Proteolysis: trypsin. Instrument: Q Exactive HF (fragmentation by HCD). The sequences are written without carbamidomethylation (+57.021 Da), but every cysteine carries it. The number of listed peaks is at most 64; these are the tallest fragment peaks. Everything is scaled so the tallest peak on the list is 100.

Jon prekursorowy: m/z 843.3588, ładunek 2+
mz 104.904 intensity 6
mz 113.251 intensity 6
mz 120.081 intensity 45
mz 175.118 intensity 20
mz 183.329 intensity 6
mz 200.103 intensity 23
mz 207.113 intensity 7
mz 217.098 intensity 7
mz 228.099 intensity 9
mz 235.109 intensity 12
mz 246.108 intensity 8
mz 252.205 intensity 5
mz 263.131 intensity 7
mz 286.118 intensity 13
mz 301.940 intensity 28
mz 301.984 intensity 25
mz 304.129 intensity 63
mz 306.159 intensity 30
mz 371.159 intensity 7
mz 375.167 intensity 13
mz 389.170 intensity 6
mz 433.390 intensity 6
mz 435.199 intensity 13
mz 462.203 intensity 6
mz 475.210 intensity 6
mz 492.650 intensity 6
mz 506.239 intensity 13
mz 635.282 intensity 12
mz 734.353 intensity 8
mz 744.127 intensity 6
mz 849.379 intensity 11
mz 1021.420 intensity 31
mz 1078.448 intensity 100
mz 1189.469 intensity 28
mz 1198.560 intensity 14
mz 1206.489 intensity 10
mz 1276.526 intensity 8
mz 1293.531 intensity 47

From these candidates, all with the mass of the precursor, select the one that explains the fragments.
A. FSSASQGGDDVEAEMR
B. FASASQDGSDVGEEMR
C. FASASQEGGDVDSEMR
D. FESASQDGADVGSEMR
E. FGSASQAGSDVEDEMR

Answer: A
Matching b and y ions: 12 for A, 3 for B, 3 for C, 3 for D and 3 for E.

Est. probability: 99%
Peak assignments:
- 120.081: imm(F)
- 175.118: y1
- 207.113: a2
- 217.098: b2-H2O
- 228.099: SSA-H2O internal
- 235.109: b2
- 246.108: SSA internal
- 304.129: b3-H2O
- 306.159: y2
- 375.167: b4-H2O
- 435.199: y3
- 462.203: b5-H2O
- 506.239: y4
- 635.282: y5
- 734.353: y6
- 849.379: y7
- 1021.420: y9
- 1078.448: y10
- 1189.469: y11-NH3
- 1206.489: y11
- 1276.526: y12-NH3
- 1293.531: y12